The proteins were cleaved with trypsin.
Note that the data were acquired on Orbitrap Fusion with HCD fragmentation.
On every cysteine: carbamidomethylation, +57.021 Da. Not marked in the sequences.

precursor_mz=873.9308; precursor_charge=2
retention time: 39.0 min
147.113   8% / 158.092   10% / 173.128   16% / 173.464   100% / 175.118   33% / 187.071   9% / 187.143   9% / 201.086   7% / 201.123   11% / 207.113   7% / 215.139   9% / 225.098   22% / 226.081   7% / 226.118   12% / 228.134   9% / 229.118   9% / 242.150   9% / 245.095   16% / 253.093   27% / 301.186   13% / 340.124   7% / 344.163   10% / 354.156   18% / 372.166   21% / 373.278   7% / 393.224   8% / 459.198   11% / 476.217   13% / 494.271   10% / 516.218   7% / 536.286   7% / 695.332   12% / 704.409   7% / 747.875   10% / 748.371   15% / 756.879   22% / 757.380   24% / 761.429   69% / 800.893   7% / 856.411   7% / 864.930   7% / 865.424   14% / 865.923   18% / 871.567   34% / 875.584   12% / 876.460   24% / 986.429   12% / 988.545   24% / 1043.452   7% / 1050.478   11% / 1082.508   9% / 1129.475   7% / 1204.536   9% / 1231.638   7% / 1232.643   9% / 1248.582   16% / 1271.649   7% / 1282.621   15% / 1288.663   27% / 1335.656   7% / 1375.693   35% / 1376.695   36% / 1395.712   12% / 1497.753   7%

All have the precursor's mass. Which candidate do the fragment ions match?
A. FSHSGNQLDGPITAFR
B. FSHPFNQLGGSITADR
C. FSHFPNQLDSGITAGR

A

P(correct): 0.99
Peak annotations: {"175.118": "y1", "393.224": "y3", "494.271": "y4", "704.409": "y6", "761.429": "y7", "876.460": "y8", "1231.638": "y11", "1288.663": "y12", "1375.693": "y13", "756.879": "y14++", "372.166": "b3", "459.198": "b4", "516.218": "b5", "986.429": "b9", "1043.452": "b10", "158.092": "y1-NH3", "747.875": "y14-H2O++", "748.371": "y14-NH3++", "354.156": "b3-H2O", "207.113": "a2", "864.930": "precursor-H2O++", "865.424": "precursor-NH3++", "757.380": "y14++ M+1", "865.923": "precursor-NH3++ M+1", "1232.643": "y11 M+1", "1376.695": "y13 M+1"}